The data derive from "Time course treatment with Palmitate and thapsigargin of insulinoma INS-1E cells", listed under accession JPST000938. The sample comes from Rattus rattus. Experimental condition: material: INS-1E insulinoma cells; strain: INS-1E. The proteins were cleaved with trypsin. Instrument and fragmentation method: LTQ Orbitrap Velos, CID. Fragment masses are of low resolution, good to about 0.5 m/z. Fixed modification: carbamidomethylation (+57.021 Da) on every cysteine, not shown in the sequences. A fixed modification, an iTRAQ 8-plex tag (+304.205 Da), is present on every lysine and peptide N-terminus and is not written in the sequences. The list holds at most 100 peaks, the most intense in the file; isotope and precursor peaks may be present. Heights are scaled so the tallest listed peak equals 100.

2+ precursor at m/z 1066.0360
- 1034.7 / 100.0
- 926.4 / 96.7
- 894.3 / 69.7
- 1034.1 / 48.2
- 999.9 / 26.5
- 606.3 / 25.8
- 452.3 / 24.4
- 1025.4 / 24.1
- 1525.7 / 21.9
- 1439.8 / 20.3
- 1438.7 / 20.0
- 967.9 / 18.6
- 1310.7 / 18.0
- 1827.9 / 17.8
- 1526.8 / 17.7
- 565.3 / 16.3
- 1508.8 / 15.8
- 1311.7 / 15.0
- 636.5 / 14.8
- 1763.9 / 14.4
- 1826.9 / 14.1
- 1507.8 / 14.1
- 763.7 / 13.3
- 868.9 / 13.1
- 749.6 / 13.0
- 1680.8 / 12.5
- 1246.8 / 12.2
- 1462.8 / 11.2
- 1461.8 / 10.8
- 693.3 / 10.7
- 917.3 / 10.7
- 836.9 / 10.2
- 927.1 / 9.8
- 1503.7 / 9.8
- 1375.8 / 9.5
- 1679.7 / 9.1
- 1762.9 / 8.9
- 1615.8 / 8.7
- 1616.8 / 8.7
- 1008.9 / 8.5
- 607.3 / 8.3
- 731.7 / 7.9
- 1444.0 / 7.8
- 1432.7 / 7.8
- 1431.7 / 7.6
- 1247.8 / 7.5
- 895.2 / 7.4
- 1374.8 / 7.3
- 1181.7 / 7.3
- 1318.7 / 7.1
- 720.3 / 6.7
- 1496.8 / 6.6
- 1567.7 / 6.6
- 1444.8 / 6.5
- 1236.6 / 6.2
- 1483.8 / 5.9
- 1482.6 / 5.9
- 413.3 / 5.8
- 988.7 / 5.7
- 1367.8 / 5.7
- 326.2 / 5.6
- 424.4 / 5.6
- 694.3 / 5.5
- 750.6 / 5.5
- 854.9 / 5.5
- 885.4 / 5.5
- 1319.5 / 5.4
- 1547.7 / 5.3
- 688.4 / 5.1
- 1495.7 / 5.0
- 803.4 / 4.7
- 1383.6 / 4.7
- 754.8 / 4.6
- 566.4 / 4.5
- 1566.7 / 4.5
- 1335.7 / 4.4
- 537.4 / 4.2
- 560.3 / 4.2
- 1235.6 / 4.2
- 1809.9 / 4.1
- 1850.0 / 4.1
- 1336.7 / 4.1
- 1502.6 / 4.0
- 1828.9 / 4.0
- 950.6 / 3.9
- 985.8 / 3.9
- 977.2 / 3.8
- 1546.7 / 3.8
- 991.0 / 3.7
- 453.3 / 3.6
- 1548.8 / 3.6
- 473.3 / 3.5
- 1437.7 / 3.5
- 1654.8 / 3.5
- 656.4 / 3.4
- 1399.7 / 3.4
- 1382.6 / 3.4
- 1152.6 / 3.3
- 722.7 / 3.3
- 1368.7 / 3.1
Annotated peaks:
606.3 → y5
693.3 → y6 +S
950.6 → y9 +EGA
1235.6 → y11 +RE
1382.6 → y12 +M(ox)
1495.7 → y13 +L
1566.7 → y14 +A
1679.7 → y15 +L
452.3 → b1 +F
565.3 → b2 +L
636.5 → b3 +A
749.6 → b4 +L
1181.7 → b7 +M(ox)RE
1310.7 → b8 +E
1367.8 → b9 +G
1438.7 → b10 +A
1525.7 → b11 +S
763.7 → b11 2+
926.4 → b14 2+ +PLD
803.4 → y8-H2O
1034.7 → b6-H2O
1507.8 → b11-H2O
1508.8 → b11-NH3
424.4 → a1
537.4 → a2
453.3 → b1 isotope
566.4 → b2 isotope
607.3 → y5 isotope
694.3 → y6 isotope
750.6 → b4 isotope
1311.7 → b8 isotope
1368.7 → b9 isotope
1439.8 → b10 isotope
1526.8 → b11 isotope
ID: FLALM(ox)REEGASPLDFD, 0.99
Modified residues: oxidation on M5
Monoisotopic mass: 2130.0610 Da
Precursor error: -1.7 ppm
Matched intensity: 47%
Backbone bonds with an ion: 11 of 15
Observed mass: 2130.057 Da
Order not shown by the fragments: R6-E7, P12-D14, F15-D16